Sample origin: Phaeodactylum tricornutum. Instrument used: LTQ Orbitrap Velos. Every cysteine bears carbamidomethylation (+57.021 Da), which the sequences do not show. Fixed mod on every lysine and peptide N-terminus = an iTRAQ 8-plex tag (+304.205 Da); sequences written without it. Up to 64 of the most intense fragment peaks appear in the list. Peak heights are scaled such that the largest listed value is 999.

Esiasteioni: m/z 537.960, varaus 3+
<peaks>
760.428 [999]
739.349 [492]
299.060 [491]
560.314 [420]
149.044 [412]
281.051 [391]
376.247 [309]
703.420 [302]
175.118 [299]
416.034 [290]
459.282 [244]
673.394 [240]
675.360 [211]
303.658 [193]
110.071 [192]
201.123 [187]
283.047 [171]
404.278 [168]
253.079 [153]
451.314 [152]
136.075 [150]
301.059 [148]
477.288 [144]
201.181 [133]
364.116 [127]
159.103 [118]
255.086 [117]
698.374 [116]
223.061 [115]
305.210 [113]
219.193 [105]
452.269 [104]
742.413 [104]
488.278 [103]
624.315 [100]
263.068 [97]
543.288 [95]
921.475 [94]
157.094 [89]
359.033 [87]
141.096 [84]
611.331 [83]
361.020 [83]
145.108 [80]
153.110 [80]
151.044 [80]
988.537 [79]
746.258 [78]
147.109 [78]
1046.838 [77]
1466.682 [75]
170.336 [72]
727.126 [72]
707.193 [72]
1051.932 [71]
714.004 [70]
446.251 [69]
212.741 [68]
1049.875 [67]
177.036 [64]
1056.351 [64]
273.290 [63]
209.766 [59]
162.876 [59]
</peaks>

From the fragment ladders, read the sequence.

The uncharged mass of the precursor at m/z 537.960 (3+) is 1610.858 Da.

y series (read from the C-terminus; start 19.018, water plus a proton):
y1 175.118: +156.100 = R
y? 560.314: +385.196 = an unresolved gap
y? 673.394: +113.080 = L/I
y? 760.428: +87.034 = S
y? 988.537: +228.109 = a gap consistent with D + L/I, or E + V, or M + P
Delta mass, final y ion to intact peptide (MH+): 623.33 = an unresolved gap

b series read N-terminus first; origin at a proton (1.007):
b1 376.247: +375.240 = A with the terminal +304.21
b2 477.288: +101.041 = T
b4 739.349: +262.061 = a gap consistent with D + M(+15.99), or M + M

Given the precursor mass, the b ion at 477.288 and the y ion at 988.537 break bonds that are 147.05 apart: M(+15.99)
Given the precursor mass, the b ion at 739.349 and the y ion at 988.537 break bonds that are 115.01 apart: D
Given the precursor mass, the b ion at 739.349 and the y ion at 760.428 break bonds that are 113.10 apart: L/I

Putting the steps together: ATM(+15.99)DLSL[gap 385.196]R. This is not a full sequence. L = Leu or Ile.

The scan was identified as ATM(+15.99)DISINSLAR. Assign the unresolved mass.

- NSLA: calculated 385.196, observed 385.196
The peptide's calculated mass is 1610.860 Da.

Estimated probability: 0.99
Explained peaks: y1 (175.118); intact tag (305.210); internal TM(+15.99)D (364.116); b1 (376.247); b2-H2O (459.282); b2 (477.288); y5-NH3 (543.288); y5 (560.314); y6 (673.394); b4-CH4SO (675.360); b4 (739.349); y7-H2O (742.413); y7 (760.428); b6-H2O (921.475); y9 (988.537)